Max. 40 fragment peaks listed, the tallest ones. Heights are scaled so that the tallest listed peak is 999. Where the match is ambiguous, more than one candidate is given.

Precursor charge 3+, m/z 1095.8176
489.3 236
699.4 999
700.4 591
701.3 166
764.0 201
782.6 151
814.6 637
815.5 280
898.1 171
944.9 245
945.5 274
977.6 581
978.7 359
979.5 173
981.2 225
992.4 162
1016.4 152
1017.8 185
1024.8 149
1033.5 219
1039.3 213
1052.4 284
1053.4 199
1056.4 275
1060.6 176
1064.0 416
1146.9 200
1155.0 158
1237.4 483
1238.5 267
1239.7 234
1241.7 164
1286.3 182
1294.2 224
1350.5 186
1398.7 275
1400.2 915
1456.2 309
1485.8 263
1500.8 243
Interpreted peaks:
- 489.3: y2 +LK(+229.16)
- 699.4: y4 +PI
- 814.6: y5 +D
- 977.6: y6 +Y
- 1237.4: y8 +ME
- 981.2: b7
- 1052.4: b8 +A
- 1485.8: b11 +WC(+57.02)S
- 1155.0: b18(2+)
- 1294.2: b20(2+) +YD
- 944.9: b15(2+) or y14(2+)
- 1024.8: b16(2+) or y15(2+)
- 700.4: y4+i
- 815.5: y5+i
- 978.7: y6+i
- 1053.4: b8+i
Rank 1: (+229.16)-DC(+57.02)STAGC(+57.02)AWC(+57.02)SSSQTC(+57.02)MEYDPILK(+229.16) (0.90)
Calculated monoisotopic mass: 3284.4322 Da; Cleavages seen: 8 of 23; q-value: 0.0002; Precursor neutral mass: 3284.431 Da; Stretches of unproven order: D1-C7, W9-S11, S12-C16, M17-E18, P21-I22, L23-K24

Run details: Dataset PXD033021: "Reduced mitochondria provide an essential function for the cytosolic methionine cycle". The specimen is from Paratrimastix pyriformis. Experimental condition: material: cells; tmt channels: differential centrifugation subcellular fractions (LOPIT). The protein sample was treated with trypsin for digestion. Which instrument and fragmentation? Orbitrap Fusion and CID. Fragment tolerance: 0.5 m/z.